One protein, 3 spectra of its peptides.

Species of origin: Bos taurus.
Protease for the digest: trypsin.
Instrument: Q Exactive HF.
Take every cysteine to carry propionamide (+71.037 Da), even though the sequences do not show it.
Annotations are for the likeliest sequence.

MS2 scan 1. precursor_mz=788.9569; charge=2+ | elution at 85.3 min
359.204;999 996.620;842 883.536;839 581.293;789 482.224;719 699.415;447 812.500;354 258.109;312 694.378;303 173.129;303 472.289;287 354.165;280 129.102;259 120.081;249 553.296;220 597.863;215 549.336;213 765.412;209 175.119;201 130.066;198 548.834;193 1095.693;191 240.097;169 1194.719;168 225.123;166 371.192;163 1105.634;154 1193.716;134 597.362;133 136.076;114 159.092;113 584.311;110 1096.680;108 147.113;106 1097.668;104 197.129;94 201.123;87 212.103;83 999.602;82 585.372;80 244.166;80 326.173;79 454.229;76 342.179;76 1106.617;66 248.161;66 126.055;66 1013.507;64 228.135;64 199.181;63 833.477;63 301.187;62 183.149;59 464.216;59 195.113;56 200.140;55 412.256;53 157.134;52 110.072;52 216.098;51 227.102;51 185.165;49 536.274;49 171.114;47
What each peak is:
y1 175.119
y3 359.204
y4 472.289
y5 585.372
y6 699.415
y7 812.500
y8 883.536
y9 996.620
y10 1095.693
b2 225.123
b3 354.165
b4 482.224
b5 581.293
b6 694.378
b7 765.412
b10 1105.634
y3-17 342.179
b4-18 464.216
a2 197.129
a3 326.173
a4 454.229
a5 553.296
int QV-28 200.140
int QV 228.135
int EQ-18 240.097
int EQ 258.109
int LEQ 371.192
int QVIA 412.256
Call: [Gln->pyro-Glu]-QLEQVIAINLLPSR
Estimated probability: 99%

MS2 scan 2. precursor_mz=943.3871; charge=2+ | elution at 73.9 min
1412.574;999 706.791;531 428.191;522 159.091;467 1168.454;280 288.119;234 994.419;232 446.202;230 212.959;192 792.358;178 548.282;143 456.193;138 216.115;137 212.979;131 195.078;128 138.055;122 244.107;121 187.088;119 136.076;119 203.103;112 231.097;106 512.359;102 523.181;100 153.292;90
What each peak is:
y4 548.282
y6 792.358
y8 994.419
y9 1168.454
y11 1412.574
y11^2 706.791
b2 231.097
b3 288.119
b4-18 456.193
a2 203.103
int GW 244.107
imm. W 159.091
Call: ETGWPFCSDEDWNTK
Estimated probability: 99%

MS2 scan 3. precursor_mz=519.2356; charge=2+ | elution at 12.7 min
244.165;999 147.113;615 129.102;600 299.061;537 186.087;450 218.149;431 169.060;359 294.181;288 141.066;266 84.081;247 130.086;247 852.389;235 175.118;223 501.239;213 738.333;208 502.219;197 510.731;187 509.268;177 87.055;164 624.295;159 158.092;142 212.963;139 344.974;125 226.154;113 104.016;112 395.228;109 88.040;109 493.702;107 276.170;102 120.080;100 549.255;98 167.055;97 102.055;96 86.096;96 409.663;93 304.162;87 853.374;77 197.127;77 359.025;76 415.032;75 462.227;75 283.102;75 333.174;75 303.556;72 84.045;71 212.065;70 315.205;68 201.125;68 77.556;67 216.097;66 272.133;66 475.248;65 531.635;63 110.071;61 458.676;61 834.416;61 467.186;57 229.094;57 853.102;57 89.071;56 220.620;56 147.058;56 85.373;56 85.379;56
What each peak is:
y1 147.113
y2 294.181
y3 395.228
y4 509.268
y5 624.295
y6 738.333
y7 852.389
b2 186.087
y1-18 129.102
y1-17 130.086
y2-18 276.170
b2-17 169.060
b3-17 283.102
a2 158.092
a3 272.133
precursor-17^2 510.731
imm. K-17 84.081
imm. N 87.055
imm. D 88.040
imm. F 120.080
Call: ANNNDNTFK
Estimated probability: 99%

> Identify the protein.
Fibrinogen alpha chain (FGA, P02672).

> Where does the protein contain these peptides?
ETGWPFCSDEDWNTK (52-66), ANNNDNTFK (123-131), QLEQVIAINLLPSR (206-219).

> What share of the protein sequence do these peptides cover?
That is 38 of 615 residues, so 6%.